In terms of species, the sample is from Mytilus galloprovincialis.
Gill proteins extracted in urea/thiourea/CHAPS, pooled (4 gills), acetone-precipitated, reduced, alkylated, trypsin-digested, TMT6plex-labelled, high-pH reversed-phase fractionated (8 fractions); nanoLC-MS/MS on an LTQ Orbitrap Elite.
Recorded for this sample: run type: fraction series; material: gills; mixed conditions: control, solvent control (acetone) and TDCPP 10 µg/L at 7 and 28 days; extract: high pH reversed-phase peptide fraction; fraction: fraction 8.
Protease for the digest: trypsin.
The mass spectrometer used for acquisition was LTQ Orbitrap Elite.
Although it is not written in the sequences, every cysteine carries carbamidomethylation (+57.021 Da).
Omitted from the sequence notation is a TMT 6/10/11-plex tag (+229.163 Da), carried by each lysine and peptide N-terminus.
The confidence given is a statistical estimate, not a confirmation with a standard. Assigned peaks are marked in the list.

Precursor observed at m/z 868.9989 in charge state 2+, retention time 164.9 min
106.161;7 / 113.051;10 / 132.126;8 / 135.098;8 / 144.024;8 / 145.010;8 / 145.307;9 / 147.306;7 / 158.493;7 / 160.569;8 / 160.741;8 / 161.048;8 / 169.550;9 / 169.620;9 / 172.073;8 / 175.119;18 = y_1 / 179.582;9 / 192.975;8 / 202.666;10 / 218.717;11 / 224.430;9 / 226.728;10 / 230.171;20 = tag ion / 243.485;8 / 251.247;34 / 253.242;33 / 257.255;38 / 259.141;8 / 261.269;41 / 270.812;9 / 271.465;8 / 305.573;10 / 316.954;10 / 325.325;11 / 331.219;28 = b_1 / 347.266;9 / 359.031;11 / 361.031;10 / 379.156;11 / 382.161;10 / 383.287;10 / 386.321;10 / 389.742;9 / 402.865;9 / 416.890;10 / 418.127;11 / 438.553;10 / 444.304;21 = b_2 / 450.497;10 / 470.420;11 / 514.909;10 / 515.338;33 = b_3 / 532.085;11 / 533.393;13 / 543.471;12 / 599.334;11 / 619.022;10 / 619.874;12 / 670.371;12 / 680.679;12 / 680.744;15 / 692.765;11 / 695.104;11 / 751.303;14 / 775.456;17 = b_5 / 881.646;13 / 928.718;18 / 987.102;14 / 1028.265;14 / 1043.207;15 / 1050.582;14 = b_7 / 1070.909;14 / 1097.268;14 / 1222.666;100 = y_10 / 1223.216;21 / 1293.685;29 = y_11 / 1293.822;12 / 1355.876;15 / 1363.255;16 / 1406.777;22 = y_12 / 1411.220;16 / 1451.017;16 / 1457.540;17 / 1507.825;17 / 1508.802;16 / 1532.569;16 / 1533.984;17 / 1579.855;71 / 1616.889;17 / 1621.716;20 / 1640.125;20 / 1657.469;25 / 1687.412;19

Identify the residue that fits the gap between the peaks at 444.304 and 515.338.
The step is 71.034; alanine (A) has residue mass 71.037 and matches it.

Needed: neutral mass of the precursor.
The expression (m/z − 1.00728) × 2 evaluates to 1735.983 Da.

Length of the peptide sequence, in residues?
A total of 13 residues.

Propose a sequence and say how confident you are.
TLAPYFQLTQAVR (99%)

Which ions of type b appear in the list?
b1, b2, b3, b5 and b7.